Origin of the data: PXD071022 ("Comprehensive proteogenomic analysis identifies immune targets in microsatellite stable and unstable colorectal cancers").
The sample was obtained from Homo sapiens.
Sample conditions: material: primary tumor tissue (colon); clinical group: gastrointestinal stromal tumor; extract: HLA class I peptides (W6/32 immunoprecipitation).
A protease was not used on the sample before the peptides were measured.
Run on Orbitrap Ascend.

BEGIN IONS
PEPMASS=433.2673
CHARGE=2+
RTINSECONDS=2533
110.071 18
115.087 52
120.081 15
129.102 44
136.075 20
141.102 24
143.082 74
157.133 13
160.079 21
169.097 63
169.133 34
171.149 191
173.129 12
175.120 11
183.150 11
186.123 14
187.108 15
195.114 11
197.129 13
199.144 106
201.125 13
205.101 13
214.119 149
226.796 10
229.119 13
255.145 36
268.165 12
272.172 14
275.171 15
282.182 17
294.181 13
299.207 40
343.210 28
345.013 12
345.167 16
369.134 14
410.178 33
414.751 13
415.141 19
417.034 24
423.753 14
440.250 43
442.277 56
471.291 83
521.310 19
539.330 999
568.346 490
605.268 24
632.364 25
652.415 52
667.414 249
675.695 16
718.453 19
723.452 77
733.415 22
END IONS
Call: AAALLPGPR
Chance of being right: 90%
Other candidates: AAALPLGPR, 10%
These differ by one swap of neighbours.
Modified residues: none; Chemical formula: C39H68N12O10; Calculated mass: 864.5181 Da; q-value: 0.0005; Protein's organism: Homo sapiens; Precursor neutral mass: 864.520 Da; Order taken from the database: L5-G7
Labelled peaks (top candidate):
  175.120 y1
  272.172 y2
  539.330 y5
  652.415 y6
  723.452 y7
  143.082 b2
  214.119 b3
  255.145 y2-NH3
  115.087 a2
  186.123 a3
  268.165 internal-LPG
Probably co-isolated: VVVPPVGAK, 2+, precursor 433.28. Ions: b2 199.144, y3 275.171, y5 471.291, y6 568.346, y7 667.414